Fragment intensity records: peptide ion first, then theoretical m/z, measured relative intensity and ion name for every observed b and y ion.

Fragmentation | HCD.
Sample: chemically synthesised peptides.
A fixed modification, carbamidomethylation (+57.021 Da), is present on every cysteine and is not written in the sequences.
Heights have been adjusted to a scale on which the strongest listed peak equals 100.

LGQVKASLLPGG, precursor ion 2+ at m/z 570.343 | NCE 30
230.11 100 y3
299.17 5 b3
343.20 3 y4
398.24 3 b4
526.33 1 b5
597.37 2 b6
684.40 2 b7
797.49 9 b8
910.57 30 b9

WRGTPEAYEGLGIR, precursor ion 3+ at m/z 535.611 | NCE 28
175.12 9 y1
229.66 2 y4++
288.20 3 y2
299.66 7 b5++
343.19 1 b2
345.22 33 y3
364.18 7 b6++
399.70 22 b7++
404.22 7 y7++
458.31 10 y4
481.23 15 b8++
501.26 12 b4
515.33 100 y5
545.75 6 b9++
552.79 2 y10++
574.26 3 b10++
644.37 58 y6
727.35 26 b6
798.39 51 b7
807.44 20 y7
878.47 8 y8
961.45 12 b8
1147.52 5 b10

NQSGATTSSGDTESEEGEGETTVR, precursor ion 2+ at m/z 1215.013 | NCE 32
175.12 37 y1
243.11 100 b2
274.19 13 y2
330.14 25 b3
375.24 20 y3
387.16 16 b4
458.20 30 b5
476.28 47 y4
559.25 11 b6
605.33 10 y5
660.29 7 b7
662.35 79 y6
791.39 16 y7
798.34 4 y15++
848.41 86 y8
885.37 3 y17++
977.45 57 y9
1006.41 5 b11
1093.96 3 y22++
1106.50 32 y10
1193.53 82 y11
1236.50 3 b13
1322.57 29 y12
1423.62 61 y13
1538.65 21 y14
1595.67 59 y15
1682.70 50 y16
1769.73 52 y17
1870.78 37 y18
1971.83 24 y19

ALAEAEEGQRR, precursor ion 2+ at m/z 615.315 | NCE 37
175.12 48 y1
185.13 100 b2
256.17 36 b3
323.17 29 y5++
331.22 3 y2
385.21 16 b4
387.70 4 y6++
423.21 59 y7++
456.25 6 b5
459.28 2 y3
487.74 13 y8++
516.30 20 y4
523.25 46 y9++
579.80 25 y10++
585.29 10 b6
645.34 11 y5
774.39 6 y6
845.42 12 y7
974.47 8 y8
1045.50 16 y9
1055.51 9 b10

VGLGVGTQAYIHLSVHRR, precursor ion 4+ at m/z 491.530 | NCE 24
157.10 22 b2
175.12 4 y1
270.18 12 b3
327.20 18 b4
384.24 4 y6++
394.23 4 y9+++
417.91 4 y10+++
426.27 8 b5
452.76 31 y7++
460.59 8 y11+++
494.28 12 y12+++
509.31 12 y8++
513.28 67 y13+++
546.31 25 y14+++
565.31 65 y15+++
590.84 27 y9++
603.01 29 y16+++
622.01 37 y17+++
626.36 55 y10++
690.39 35 y11++
740.91 10 y12++
769.42 100 y13++
847.47 24 y15++

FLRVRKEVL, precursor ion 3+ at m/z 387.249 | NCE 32
132.10 30 y1
231.17 2 y2
261.16 2 b2
322.71 2 y5++
336.72 5 b5++
372.24 24 y6++
400.77 43 b6++
417.26 3 b3
450.29 3 y7++
465.29 100 b7++
506.83 7 y8++
514.82 12 b8++
644.41 1 y5
672.43 3 b5

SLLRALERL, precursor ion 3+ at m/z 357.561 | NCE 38
132.10 20 y1
201.12 4 b2
271.18 9 b5++
288.20 8 y2
379.24 100 y6++
417.25 13 y3
435.78 43 y7++
492.32 2 y8++
530.33 8 y4
601.37 29 y5

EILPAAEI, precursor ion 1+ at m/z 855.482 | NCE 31
132.10 1 y1
243.13 25 b2
261.14 3 y2
332.18 9 y3
356.22 5 b3
403.22 3 y4
453.27 3 b4
500.27 100 y5
524.31 3 b5
595.34 6 b6
613.36 12 y6
724.39 3 b7

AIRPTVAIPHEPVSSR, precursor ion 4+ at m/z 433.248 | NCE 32
175.12 5 y1
185.13 5 b2
262.15 2 y2
270.17 2 b5++
273.16 4 y5++
319.70 2 b6++
341.23 12 b3
349.18 14 y3
355.22 3 b7++
406.21 41 y7++
448.25 4 y4
454.73 100 y8++
511.27 3 y9++
515.95 7 y14+++
539.33 48 b5
545.30 96 y5
546.79 4 y10++
553.65 5 y15+++
593.34 2 b11++
596.33 2 y11++
638.40 33 b6
641.87 3 b12++
674.35 42 y6
709.44 30 b7
811.41 11 y7
822.52 4 b8
908.46 14 y8

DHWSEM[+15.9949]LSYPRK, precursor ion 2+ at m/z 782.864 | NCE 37
253.09 100 b2
400.27 6 y3
439.17 20 b3
526.20 3 b4
563.33 4 y4
650.36 7 y5
763.45 5 y6
910.48 3 y7
1126.56 5 y9
1312.64 3 y10

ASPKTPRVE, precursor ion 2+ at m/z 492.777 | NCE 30
148.06 2 y1
159.08 7 b2
365.22 4 y6++
369.72 2 b7++
384.22 1 b4
413.74 100 y7++
419.25 2 b8++
457.26 18 y8++
485.27 2 b5
500.28 18 y4
601.33 34 y5
729.43 11 y6
826.48 16 y7